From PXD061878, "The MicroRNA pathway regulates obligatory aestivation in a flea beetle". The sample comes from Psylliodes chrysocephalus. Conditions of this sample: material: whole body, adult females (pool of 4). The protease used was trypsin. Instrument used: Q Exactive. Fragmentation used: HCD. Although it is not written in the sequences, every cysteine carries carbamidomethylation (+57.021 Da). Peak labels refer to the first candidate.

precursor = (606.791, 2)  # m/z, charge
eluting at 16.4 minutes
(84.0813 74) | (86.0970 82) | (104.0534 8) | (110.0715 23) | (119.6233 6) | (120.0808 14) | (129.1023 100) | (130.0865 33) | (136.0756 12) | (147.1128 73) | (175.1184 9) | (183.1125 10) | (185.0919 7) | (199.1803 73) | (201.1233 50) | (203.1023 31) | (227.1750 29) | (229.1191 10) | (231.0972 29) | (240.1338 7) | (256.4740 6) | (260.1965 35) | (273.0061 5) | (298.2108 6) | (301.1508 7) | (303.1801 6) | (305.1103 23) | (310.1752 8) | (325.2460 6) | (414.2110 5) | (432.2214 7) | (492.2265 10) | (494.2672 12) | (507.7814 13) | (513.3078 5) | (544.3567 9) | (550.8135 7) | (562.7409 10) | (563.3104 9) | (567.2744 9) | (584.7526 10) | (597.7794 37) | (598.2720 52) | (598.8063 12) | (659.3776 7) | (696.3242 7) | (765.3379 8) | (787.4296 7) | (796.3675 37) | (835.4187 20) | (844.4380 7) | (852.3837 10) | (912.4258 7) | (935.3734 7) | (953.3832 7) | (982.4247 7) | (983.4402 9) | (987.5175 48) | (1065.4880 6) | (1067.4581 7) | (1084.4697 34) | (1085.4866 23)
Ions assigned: 147.1128 (y1), 260.1965 (y2), 563.3104 (y5), 912.4258 (y8), 1084.4697 (y10), 301.1508 (b3), 953.3832 (b9), 129.1023 (y1-H2O), 130.0865 (y1-NH3), 1067.4581 (y10-NH3), 935.3734 (b9-H2O), 597.7794 (precursor-H2O 2+), 598.2720 (precursor-NH3 2+), 84.0813 (imm K-NH3), 86.0970 (imm L/I), 120.0808 (imm F)
Putative peptide: KGDFSDDSTLK - 0.99
Molecular formula: C51H81N13O21
Share of listed intensity explained: 46%